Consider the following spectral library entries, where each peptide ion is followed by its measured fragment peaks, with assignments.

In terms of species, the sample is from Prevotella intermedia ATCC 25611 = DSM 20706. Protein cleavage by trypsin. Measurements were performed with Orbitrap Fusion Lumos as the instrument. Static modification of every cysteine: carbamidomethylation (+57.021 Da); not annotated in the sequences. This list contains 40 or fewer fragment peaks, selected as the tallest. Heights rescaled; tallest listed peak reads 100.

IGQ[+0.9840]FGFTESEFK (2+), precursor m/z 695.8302
[101.070, 7]
[102.054, 17] [E immonium]
[120.080, 43] [F immonium]
[129.102, 18] [y1-H2O]
[130.086, 6] [y1-NH3]
[143.118, 7] [a2]
[147.112, 19] [y1]
[171.112, 54] [b2]
[178.241, 18]
[187.071, 15] [internal GQ[+0.9840]]
[205.097, 6] [internal FG]
[231.113, 13] [internal FT-H2O]
[249.123, 15] [internal FT]
[272.161, 7] [a3]
[276.170, 5] [y2-H2O]
[277.118, 7] [internal Q[+0.9840]F]
[288.134, 11] [internal GFT-H2O]
[294.181, 31] [y2]
[299.172, 5]
[300.155, 49] [b3]
[306.144, 6] [internal GFT]
[334.139, 15] [internal GQ[+0.9840]F]
[391.161, 9] [internal GQ[+0.9840]FG]
[402.203, 5]
[405.214, 6] [y3-H2O]
[419.229, 8]
[423.224, 6] [y3]
[435.203, 6] [y7-H2O++]
[510.256, 38] [y4]
[621.284, 5] [y5-H2O]
[633.258, 7]
[639.298, 18] [y5]
[740.346, 52] [y6]
[780.320, 7]
[887.413, 26] [y7]
[944.435, 100] [y8]
[1091.504, 65] [y9]
[1220.548, 8] [y10]
[1259.558, 8] [y11-H2O]
[1277.568, 61] [y11]
Certainty: 99%

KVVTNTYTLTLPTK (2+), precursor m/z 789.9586
[101.107, 6] [a1]
[110.071, 9]
[129.102, 75] [y1-H2O]
[130.086, 6] [y1-NH3]
[136.075, 7] [Y immonium]
[147.113, 17] [y1]
[183.149, 28]
[199.108, 9] [internal PT]
[200.176, 7] [a2]
[210.160, 7] [b2-H2O]
[211.144, 6] [b2-NH3]
[228.171, 11] [b2]
[248.161, 15] [y2]
[299.244, 7] [a3]
[309.228, 9] [b3-H2O]
[327.203, 10] [y3-H2O]
[327.239, 13] [b3]
[345.213, 100] [y3]
[416.157, 11]
[458.297, 18] [y4]
[559.345, 11] [y5]
[676.331, 6]
[773.477, 13] [y7]
[777.377, 5]
[780.954, 6] [p-H2O++]
[781.451, 7] [p-NH3++]
[907.486, 5] [b8]
[936.539, 10] [y8]
[1020.573, 7] [b9]
[1037.587, 10] [y9]
[1100.535, 6]
[1103.609, 10] [b10-H2O]
[1121.619, 7] [b10]
[1151.630, 12] [y10]
[1216.694, 7] [b11-H2O]
[1217.690, 8] [b11-H2O iso1]
[1234.698, 9] [b11]
[1252.677, 23] [y11]
[1351.746, 27] [y12]
[1451.818, 7]
Certainty: 99%